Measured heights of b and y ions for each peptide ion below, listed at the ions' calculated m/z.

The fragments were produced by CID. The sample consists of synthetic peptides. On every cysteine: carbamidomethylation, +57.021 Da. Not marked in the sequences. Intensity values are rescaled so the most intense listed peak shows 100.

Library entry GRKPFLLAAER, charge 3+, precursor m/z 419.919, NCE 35
1. 152.584 / 1 y(2)++
2. 171.616 / 1 b(3)++
3. 175.119 / 9 y(1)
4. 188.103 / 1 y(3)++
5. 214.130 / 3 b(2)
6. 220.142 / 1 b(4)++
7. 223.622 / 1 y(4)++
8. 280.164 / 11 y(5)++
9. 293.677 / 4 b(5)++
10. 304.162 / 5 y(2)
11. 336.706 / 94 y(6)++
12. 342.225 / 8 b(3)
13. 350.219 / 64 b(6)++
14. 375.199 / 40 y(3)
15. 439.278 / 1 b(4)
16. 442.279 / 20 b(8)++
17. 446.236 / 100 y(4)
18. 458.766 / 2 y(8)++
19. 477.798 / 3 b(9)++
20. 522.814 / 3 y(9)++
21. 542.319 / 9 b(10)++
22. 559.320 / 73 y(5)
23. 586.346 / 12 b(5)
24. 672.404 / 9 y(6)
25. 699.430 / 15 b(6)
26. 812.514 / 1 b(7)
27. 819.472 / 1 y(7)
28. 883.551 / 1 b(8)
29. 916.525 / 1 y(8)

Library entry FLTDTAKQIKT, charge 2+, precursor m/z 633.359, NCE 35
1. 248.160 / 15 y(2)
2. 261.160 / 15 b(2)
3. 309.203 / 1 y(5)++
4. 361.245 / 5 y(3)
5. 362.207 / 8 b(3)
6. 389.211 / 3 b(7)++
7. 395.245 / 7 y(7)++
8. 452.759 / 4 y(8)++
9. 453.240 / 2 b(8)++
10. 477.234 / 8 b(4)
11. 489.303 / 6 y(4)
12. 503.282 / 44 y(9)++
13. 509.782 / 6 b(9)++
14. 559.824 / 21 y(10)++
15. 573.830 / 66 b(10)++
16. 578.282 / 6 b(5)
17. 617.398 / 16 y(5)
18. 649.319 / 8 b(6)
19. 688.435 / 9 y(6)
20. 777.414 / 7 b(7)
21. 789.483 / 17 y(7)
22. 904.510 / 12 y(8)
23. 905.473 / 25 b(8)
24. 1005.557 / 33 y(9)
25. 1018.557 / 100 b(9)
26. 1146.652 / 2 b(10)

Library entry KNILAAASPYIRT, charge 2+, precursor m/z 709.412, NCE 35
1. 243.145 / 5 b(2)
2. 276.167 / 5 y(2)
3. 306.197 / 1 b(6)++
4. 356.229 / 13 b(3)
5. 368.703 / 1 y(6)++
6. 385.232 / 1 b(8)++
7. 389.251 / 2 y(3)
8. 404.222 / 1 y(7)++
9. 469.313 / 16 b(4)
10. 475.259 / 1 y(9)++
11. 515.290 / 1 b(10)++
12. 531.801 / 1 y(10)++
13. 540.350 / 23 b(5)
14. 552.314 / 3 y(4)
15. 588.343 / 1 y(11)++
16. 611.388 / 24 b(6)
17. 645.364 / 2 y(12)++
18. 649.367 / 86 y(5)
19. 649.883 / 86 b(12)++
20. 682.425 / 31 b(7)
21. 736.399 / 68 y(6)
22. 769.457 / 20 b(8)
23. 807.436 / 66 y(7)
24. 866.509 / 1 b(9)
25. 878.473 / 91 y(8)
26. 949.510 / 100 y(9)
27. 1029.573 / 2 b(10)
28. 1062.594 / 50 y(10)
29. 1142.657 / 6 b(11)
30. 1175.678 / 19 y(11)
31. 1289.721 / 30 y(12)
32. 1298.758 / 1 b(12)

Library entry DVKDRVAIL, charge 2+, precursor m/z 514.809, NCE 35
1. 215.103 / 7 b(2)
2. 245.186 / 10 y(2)
3. 286.200 / 1 y(5)++
4. 307.666 / 1 b(5)++
5. 316.223 / 1 y(3)
6. 343.198 / 2 b(3)
7. 357.201 / 2 b(6)++
8. 392.719 / 11 b(7)++
9. 407.761 / 69 y(7)++
10. 415.292 / 1 y(4)
11. 449.261 / 54 b(8)++
12. 457.295 / 100 y(8)++
13. 458.225 / 64 b(4)
14. 571.393 / 13 y(5)
15. 614.326 / 2 b(5)
16. 686.420 / 24 y(6)
17. 713.394 / 6 b(6)
18. 784.431 / 21 b(7)
19. 814.515 / 14 y(7)
20. 897.515 / 8 b(8)
21. 913.583 / 1 y(8)

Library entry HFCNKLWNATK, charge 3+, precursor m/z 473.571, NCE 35
1. 143.071 / 1 b(2)++
2. 147.113 / 5 y(1)
3. 160.102 / 1 y(3)++
4. 217.124 / 1 y(4)++
5. 223.086 / 1 b(3)++
6. 248.160 / 6 y(2)
7. 280.108 / 1 b(4)++
8. 285.135 / 19 b(2)
9. 310.164 / 2 y(5)++
10. 319.198 / 4 y(3)
11. 344.155 / 4 b(5)++
12. 366.706 / 25 y(6)++
13. 400.697 / 61 b(6)++
14. 430.753 / 7 y(7)++
15. 433.241 / 25 y(4)
16. 445.165 / 17 b(3)
17. 487.775 / 3 y(8)++
18. 493.737 / 7 b(7)++
19. 550.758 / 5 b(8)++
20. 559.208 / 19 b(4)
21. 567.790 / 36 y(9)++
22. 586.277 / 9 b(9)++
23. 619.320 / 100 y(5)
24. 636.801 / 21 b(10)++
25. 641.324 / 92 y(10)++
26. 687.303 / 33 b(5)
27. 732.404 / 38 y(6)
28. 800.387 / 11 b(6)
29. 860.499 / 2 y(7)
30. 974.542 / 1 y(8)
31. 986.466 / 1 b(7)
32. 1100.509 / 1 b(8)